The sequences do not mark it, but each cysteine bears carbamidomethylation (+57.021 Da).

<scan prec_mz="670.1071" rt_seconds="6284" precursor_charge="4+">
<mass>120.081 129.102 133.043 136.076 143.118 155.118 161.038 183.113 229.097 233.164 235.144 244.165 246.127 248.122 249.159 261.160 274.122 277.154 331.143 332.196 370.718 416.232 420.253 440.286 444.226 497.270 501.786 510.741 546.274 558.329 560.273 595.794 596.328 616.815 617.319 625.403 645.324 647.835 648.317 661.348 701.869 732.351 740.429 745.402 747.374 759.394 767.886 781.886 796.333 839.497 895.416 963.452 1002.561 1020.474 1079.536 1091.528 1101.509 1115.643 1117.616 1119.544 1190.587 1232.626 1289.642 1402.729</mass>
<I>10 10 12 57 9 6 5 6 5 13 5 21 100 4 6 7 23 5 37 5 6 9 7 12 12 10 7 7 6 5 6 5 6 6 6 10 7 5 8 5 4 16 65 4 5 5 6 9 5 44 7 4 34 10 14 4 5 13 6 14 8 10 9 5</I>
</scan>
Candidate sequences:
1) CIGLPGDHIQVTDGVLYVN[Deamidated]GKPVPK - 0.99
Mods: deamidation on N19 | Chemical formula: C120H193N31O36S | Mass error: +1.8 ppm | Precursor neutral mass: 2676.399 Da | Residues whose order the peaks leave open: C1-I2, P5-Q10, T12-G14, G20-K21, P22-V23, P24-K25
Annotated peaks: y1-H2O = 129.102, a1 = 133.043, imm. Y = 136.076, y2 = 244.165, a2 = 246.127, int. LY-CO = 249.159, b2 = 274.122, int. LY = 277.154, b3 = 331.143, y7(2+) = 370.718, a4 = 416.232, y8(2+) = 420.253, y4 = 440.286, b4 = 444.226, y9(2+) = 501.786, b10(2+) = 546.274, y10(2+) = 558.329, y6 = 625.403, b14(2+) = 732.351, y7 = 740.429, y21(3+) = 745.402, b15(2+) = 781.886, y8 = 839.497, y9 = 1002.561, b10 = 1091.528, y10 = 1115.643, b11 = 1190.587

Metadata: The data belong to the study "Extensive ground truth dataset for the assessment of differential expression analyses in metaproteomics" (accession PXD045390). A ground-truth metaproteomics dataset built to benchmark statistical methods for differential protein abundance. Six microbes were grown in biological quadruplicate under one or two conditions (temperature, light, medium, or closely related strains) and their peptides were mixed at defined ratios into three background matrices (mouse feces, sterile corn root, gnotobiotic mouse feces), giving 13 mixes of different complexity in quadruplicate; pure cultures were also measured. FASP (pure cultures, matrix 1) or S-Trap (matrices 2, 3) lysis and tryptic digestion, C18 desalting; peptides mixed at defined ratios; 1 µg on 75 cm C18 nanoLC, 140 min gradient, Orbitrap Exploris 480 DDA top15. Protease used: trypsin. Instrument = Orbitrap Exploris 480; fragmentation = HCD.